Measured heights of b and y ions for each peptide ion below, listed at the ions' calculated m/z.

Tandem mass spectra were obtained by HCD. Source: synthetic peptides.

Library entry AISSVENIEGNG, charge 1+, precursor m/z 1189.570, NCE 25
> 185.128, 10 (b2)
> 272.160, 10 (b3)
> 359.193, 30 (b4)
> 376.146, 90 (y4)
> 458.261, 100 (b5)
> 489.230, 50 (y5)
> 587.304, 160 (b6)
> 603.273, 180 (y6)
> 701.346, 450 (b7)
> 732.316, 170 (y7)
> 814.430, 999 (b8)
> 831.384, 50 (y8)
> 918.416, 40 (y9)
> 943.473, 320 (b9)
> 1000.495, 110 (b10)
> 1005.448, 80 (y10)
> 1114.537, 150 (b11)
> 1118.532, 10 (y11)

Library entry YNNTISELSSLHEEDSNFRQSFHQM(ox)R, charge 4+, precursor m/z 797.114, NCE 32
> 175.119, 113 (y1)
> 278.114, 830 (b2)
> 392.156, 169 (b3)
> 493.204, 169 (b4)
> 606.288, 28 (b5)
> 655.287, 267 (y15(3+))
> 692.982, 56 (y16(3+))
> 693.320, 70 (b6)
> 721.992, 70 (y17(3+))
> 727.341, 394 (y11(2+))
> 751.003, 281 (y18(3+))
> 784.855, 113 (y12(2+))
> 788.698, 169 (y19(3+))
> 789.028, 295 (b20(3+))
> 821.372, 42 (y6)
> 831.712, 141 (y20(3+))
> 849.376, 225 (y13(2+))
> 860.723, 999 (y21(3+))
> 898.417, 436 (y22(3+))
> 913.897, 366 (y14(2+))
> 932.100, 98 (y23(3+))
> 949.431, 98 (y7)
> 970.114, 127 (y24(3+))
> 982.427, 619 (y15(2+))
> 1038.969, 183 (y16(2+))
> 1082.485, 183 (y17(2+))
> 1126.001, 408 (y18(2+))
> 1182.543, 155 (y19(2+))
> 1183.038, 267 (b20(2+))
> 1247.064, 98 (y20(2+))
> 1290.580, 338 (y21(2+))
> 1347.122, 56 (y22(2+))

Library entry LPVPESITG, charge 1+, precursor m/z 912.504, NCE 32
> 177.087, 90 (y2)
> 211.144, 250 (b2)
> 310.213, 140 (b3)
> 377.203, 50 (y4)
> 407.265, 40 (b4)
> 536.308, 80 (b5)
> 603.298, 999 (y6)
> 623.340, 110 (b6)
> 702.367, 40 (y7)
> 736.424, 70 (b7)
> 799.420, 30 (y8)
> 837.472, 30 (b8)

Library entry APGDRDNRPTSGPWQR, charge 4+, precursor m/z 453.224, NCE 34
> 169.097, 30 (b2)
> 175.119, 140 (y1)
> 226.119, 20 (b3)
> 293.658, 100 (y4(2+))
> 303.178, 170 (y2)
> 322.169, 20 (y5(2+))
> 341.146, 20 (b4)
> 441.712, 10 (b8(2+))
> 464.735, 20 (y8(2+))
> 489.257, 290 (y3)
> 490.583, 130 (y12(3+))
> 528.926, 40 (y13(3+))
> 540.763, 10 (b10(2+))
> 542.786, 10 (y9(2+))
> 547.933, 949 (y14(3+))
> 580.284, 999 (y15(3+))
> 584.279, 10 (b11(2+))
> 586.310, 80 (y4)
> 599.807, 340 (y10(2+))
> 612.274, 20 (b6)
> 612.789, 110 (b12(2+))
> 643.331, 50 (y5)
> 657.321, 40 (y11(2+))
> 730.363, 50 (y6)
> 831.411, 20 (y7)
> 928.464, 90 (y8)

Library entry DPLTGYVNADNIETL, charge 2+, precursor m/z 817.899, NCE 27
> 132.102, 240 (y1)
> 213.087, 190 (b2)
> 233.150, 999 (y2)
> 326.171, 350 (b3)
> 362.192, 140 (y3)
> 427.219, 260 (b4)
> 484.240, 110 (b5)
> 589.319, 70 (y5)
> 647.304, 350 (b6)
> 746.372, 500 (b7)
> 860.415, 130 (b8)
> 931.452, 200 (b9)
> 1046.479, 180 (b10)
> 1160.522, 509 (b11)
> 1273.606, 260 (b12)
> 1402.649, 150 (b13)

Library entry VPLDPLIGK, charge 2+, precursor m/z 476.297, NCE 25
> 197.128, 60 (b2)
> 204.134, 30 (y2)
> 425.239, 30 (b4)
> 426.763, 999 (y8(2+))
> 527.355, 80 (y5)
> 642.382, 60 (y6)
> 748.460, 10 (b7)
> 755.466, 140 (y7)
> 852.519, 90 (y8)